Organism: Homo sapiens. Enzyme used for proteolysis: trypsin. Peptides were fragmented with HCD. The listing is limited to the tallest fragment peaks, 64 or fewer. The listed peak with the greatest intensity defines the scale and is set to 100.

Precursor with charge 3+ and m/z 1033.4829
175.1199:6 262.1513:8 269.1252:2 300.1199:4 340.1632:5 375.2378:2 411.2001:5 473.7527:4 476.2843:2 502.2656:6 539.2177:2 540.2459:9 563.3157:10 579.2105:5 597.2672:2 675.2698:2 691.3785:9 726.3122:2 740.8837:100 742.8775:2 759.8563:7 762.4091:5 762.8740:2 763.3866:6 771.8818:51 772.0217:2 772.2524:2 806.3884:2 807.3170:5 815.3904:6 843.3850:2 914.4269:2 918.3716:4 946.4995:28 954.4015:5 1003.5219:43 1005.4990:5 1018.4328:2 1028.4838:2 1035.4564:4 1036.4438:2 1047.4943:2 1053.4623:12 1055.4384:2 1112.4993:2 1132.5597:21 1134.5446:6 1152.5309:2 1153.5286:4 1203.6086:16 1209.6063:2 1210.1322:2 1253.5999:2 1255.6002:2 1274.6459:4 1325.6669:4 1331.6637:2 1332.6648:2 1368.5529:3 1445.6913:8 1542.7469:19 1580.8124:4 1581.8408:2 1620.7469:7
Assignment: STENM[Oxidation]IDFVVTDTSPGGGAAEGPSAQSTISR
Match confidence: 0.99
Modifications: oxidation on M5 | Matched intensity: 62% | Bonds covered: 21 of 30 | From protein: E3 ubiquitin-protein ligase pellino homolog 3 (PELI3, Q8N2H9) | Location: 156-186 | Residues whose order the peaks leave open: S1-M5, I6-D7, T11-T13, P23-S24
Peak labels: 771.8818: y17^2 | 1003.5219: y10 | 946.4995: y9 | 1132.5597: y11 | 1542.7469: y17 | 1203.6086: y12 | 1053.4623: b9 | 563.3157: y5 | 691.3785: y6 | 262.1513: y2 | 1445.6913: y16 | 815.3904: y18^2 | 175.1199: y1 | 502.2656: y10^2 | 807.3170: b7 | 954.4015: b8 | 762.4091: y7 | 579.2105: b5 | 340.1632: int. PGGGA | 411.2001: int. PGGGAA | 473.7527: y9^2 | 1035.4564: b9-H2O | 300.1199: b3-H2O | 1274.6459: y13 | 675.2698: b6-NH3 | 762.8740: y17-H2O^2 | 1332.6648: y14 M+1 | 375.2378: y3 | 914.4269: y20-H2O^2 | 1331.6637: y14 | 269.1252: int. PGGG | 1036.4438: b9-NH3 | 806.3884: y18-H2O^2 | 476.2843: y4 | 1152.5309: b10